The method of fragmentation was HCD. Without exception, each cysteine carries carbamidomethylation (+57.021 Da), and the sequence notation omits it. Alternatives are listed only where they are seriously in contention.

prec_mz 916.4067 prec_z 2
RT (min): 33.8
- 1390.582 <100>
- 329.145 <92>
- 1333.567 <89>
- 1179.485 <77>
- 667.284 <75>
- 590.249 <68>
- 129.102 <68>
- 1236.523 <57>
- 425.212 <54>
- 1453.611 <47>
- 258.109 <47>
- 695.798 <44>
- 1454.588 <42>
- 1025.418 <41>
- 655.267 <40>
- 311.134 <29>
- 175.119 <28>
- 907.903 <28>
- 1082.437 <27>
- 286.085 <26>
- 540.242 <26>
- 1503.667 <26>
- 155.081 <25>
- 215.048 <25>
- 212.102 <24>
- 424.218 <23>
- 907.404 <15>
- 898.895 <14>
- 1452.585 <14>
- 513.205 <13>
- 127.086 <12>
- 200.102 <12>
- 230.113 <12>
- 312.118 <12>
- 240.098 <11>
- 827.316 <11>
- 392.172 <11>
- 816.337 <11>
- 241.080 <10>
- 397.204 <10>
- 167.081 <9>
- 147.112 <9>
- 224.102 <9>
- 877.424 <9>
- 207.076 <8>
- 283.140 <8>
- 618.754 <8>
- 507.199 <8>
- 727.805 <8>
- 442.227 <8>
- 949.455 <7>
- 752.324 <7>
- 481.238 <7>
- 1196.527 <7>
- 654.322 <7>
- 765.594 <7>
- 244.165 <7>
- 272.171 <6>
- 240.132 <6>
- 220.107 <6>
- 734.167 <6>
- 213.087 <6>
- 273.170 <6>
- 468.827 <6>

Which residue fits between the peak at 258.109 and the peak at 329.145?
Peak-to-peak difference 71.036; matches alanine (A), residue mass 71.037.

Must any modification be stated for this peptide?
None.

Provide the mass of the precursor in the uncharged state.
1830.799 Da, obtained as 2 × (m/z − 1.00728).

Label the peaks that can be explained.
175.119  y1
425.212  y3
540.242  y4
655.267  y5
827.316  y7
1025.418  y9
513.205  y9^2+
1082.437  y10
1179.485  y11
590.249  y11^2+
1236.523  y12
618.754  y12^2+
1333.567  y13
667.284  y13^2+
1390.582  y14
695.798  y14^2+
1503.667  y15
258.109  b2
329.145  b3
442.227  b4
240.098  b2-H2O
241.080  b2-NH3
311.134  b3-H2O
312.118  b3-NH3
424.218  b4-H2O
481.238  b5-H2O
230.113  a2
907.404  prec-H2O^2+
907.903  prec-NH3^2+
127.086  int(GP-CO)
155.081  int(GP)
212.102  int(GPG)

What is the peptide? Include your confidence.
QEALGPGPGPTGDDDYSR (confidence 99%)